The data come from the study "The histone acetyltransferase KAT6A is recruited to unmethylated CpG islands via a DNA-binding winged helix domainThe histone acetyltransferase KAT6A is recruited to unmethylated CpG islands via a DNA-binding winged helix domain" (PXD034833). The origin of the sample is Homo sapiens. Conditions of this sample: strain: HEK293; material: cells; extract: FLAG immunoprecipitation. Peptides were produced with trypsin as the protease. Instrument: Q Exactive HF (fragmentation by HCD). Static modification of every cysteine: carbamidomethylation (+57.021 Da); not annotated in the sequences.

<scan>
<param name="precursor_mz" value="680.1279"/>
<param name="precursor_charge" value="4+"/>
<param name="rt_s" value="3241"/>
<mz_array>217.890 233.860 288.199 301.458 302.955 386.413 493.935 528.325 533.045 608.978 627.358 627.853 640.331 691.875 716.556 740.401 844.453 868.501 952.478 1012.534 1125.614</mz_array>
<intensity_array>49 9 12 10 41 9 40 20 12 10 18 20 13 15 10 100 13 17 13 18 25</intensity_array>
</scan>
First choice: SVSLVKDEPGLLPEGGSALPKDQRPK (high, 90%)
Modified residues: none
Precursor error: +2.4 ppm
Explained intensity: 53%
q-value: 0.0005
Organism: Homo sapiens
Order not fixed by the main ion series: S1-G10, G15-L19, P20-D22, Q23-K26
Matched peaks: 493.935 -> y14^3 | 528.325 -> y4 | 627.358 -> y12^2 | 691.875 -> y13^2 | 740.401 -> y14^2 | 868.501 -> y7 | 1012.534 -> b10 | 1125.614 -> b11